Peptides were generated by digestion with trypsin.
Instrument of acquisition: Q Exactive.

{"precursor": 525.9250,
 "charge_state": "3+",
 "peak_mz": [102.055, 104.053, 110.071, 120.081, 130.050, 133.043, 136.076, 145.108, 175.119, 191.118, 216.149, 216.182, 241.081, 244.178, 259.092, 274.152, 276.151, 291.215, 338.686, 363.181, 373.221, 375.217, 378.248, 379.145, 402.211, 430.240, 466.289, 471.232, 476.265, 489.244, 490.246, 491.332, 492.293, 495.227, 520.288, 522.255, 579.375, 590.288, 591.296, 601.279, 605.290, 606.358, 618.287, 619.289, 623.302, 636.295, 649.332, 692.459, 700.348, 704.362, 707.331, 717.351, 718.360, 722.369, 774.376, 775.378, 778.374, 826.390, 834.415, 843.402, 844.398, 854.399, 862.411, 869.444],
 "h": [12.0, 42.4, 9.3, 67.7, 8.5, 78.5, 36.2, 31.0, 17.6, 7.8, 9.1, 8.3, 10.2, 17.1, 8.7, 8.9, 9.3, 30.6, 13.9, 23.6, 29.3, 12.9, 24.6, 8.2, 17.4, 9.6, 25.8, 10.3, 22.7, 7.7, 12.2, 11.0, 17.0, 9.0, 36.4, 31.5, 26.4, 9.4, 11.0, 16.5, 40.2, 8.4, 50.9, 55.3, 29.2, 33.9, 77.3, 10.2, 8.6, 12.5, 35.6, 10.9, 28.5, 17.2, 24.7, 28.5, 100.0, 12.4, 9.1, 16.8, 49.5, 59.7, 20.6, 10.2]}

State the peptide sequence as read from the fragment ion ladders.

Charge 3+ and m/z 525.9250 put the neutral mass of the precursor at 1574.753 Da.

The y ions, taken from the C-terminus, build up from water plus a proton (19.018):
y1 175.119: +156.101 = R
y3 363.181: +188.062 = perhaps G + M, or S + T (order unknown)
y4 476.265: +113.084 = L/I
y5 636.295: +160.030 = C(+57.02)
y6 707.331: +71.036 = A
y7 854.399: +147.068 = F
MH+ - last y ion: 721.36 = an unassigned stretch

b ions: N-terminus first, starting mass one proton (1.007):
b1 276.151: +275.144 = M with the terminal +144.10
b2 375.217: +99.066 = V
b3 522.255: +147.038 = M(+15.99)
b4 623.302: +101.047 = T
b5 722.369: +99.067 = V
b6 869.444: +147.075 = F

Reading, N- to C-terminus: [iTRAQ4plex]-MVM[Oxidation]TVFAC[Carbamidomethyl]L{188.062}R (unresolved stretches are given as masses). L = Leu or Ile.

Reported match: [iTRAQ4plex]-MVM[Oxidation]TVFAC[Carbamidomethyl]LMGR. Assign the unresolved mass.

Gap 188.062 -> MG (188.062)
Peptide mass: 1574.756 Da (calculated).

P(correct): 99%
Peak labels: imm(C(cam)) 133.04, imm(F) 120.08, y7 854.40, imm(M) 104.05, b4-H2O 605.29, y6 707.33, y5 636.30, b3 522.26, intact tag 145.11, b4 623.30, y3 363.18, y4 476.27, y1 175.12, b5 722.37, y10^2+ 601.28, b2 375.22, b5-H2O 704.36, b6 869.44, b1 276.15, int M[Oxidation]TVF 495.23, int FAC[Carbamidomethyl] 379.15